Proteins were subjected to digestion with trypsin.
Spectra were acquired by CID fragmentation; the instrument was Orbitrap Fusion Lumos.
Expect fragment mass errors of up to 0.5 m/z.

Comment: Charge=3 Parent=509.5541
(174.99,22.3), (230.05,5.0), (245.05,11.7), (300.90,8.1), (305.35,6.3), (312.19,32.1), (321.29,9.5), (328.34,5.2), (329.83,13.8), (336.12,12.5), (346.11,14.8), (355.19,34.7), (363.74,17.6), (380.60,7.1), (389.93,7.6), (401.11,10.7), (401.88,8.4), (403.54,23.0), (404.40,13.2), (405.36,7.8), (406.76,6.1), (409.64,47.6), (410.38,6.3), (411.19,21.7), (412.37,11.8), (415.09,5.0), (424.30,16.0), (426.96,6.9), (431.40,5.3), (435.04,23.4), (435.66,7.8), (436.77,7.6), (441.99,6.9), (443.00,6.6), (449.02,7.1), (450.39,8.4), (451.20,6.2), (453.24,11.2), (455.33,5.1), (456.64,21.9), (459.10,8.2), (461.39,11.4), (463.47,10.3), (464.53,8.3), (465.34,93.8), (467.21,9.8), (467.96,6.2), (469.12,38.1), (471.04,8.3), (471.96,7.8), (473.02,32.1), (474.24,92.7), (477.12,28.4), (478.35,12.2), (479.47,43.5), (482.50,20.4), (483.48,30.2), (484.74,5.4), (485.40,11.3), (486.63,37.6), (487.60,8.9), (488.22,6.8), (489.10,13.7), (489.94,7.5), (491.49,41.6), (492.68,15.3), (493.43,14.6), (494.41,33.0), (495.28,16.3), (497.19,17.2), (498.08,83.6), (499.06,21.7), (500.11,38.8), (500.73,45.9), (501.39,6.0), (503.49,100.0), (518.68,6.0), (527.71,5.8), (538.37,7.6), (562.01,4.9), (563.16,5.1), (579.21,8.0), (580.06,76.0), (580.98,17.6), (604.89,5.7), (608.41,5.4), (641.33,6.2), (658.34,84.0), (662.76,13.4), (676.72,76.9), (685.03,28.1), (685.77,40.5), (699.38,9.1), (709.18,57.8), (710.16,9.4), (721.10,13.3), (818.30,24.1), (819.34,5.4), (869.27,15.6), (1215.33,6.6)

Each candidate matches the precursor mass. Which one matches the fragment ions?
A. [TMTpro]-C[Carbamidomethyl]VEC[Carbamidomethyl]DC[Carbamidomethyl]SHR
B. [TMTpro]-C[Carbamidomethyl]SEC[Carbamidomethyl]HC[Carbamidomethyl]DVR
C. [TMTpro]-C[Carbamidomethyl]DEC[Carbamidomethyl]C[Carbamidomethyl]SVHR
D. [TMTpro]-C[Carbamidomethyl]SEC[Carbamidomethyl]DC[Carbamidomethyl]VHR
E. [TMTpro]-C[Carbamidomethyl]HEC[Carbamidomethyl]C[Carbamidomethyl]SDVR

Choose C, [TMTpro]-C[Carbamidomethyl]DEC[Carbamidomethyl]C[Carbamidomethyl]SVHR. Matching b and y ions: 6 for A, 5 for B, 15 for C, 7 for D and 4 for E.

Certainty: 0.99
Ion assignments:
174.99,y1 +R
312.19,y2 +H
411.19,y3 +V
498.08,y4 +S
658.34,y5 +C[Carbamidomethyl]
329.83,y5++
818.30,y6 +C[Carbamidomethyl]
409.64,y6++
474.24,y7++ +E
465.34,b1 +[TMTpro]-C[Carbamidomethyl]
580.06,b2 +D
709.18,b3 +E
869.27,b4 +C[Carbamidomethyl]
435.04,b4++
1215.33,b7 +C[Carbamidomethyl]SV
608.41,b7++
676.72,b8++ +H
355.19,y8+++ or b3++
503.49,p-H2O+++
499.06,y4 iso1
580.98,b2 iso1
710.16,b3 iso1
819.34,y6 iso1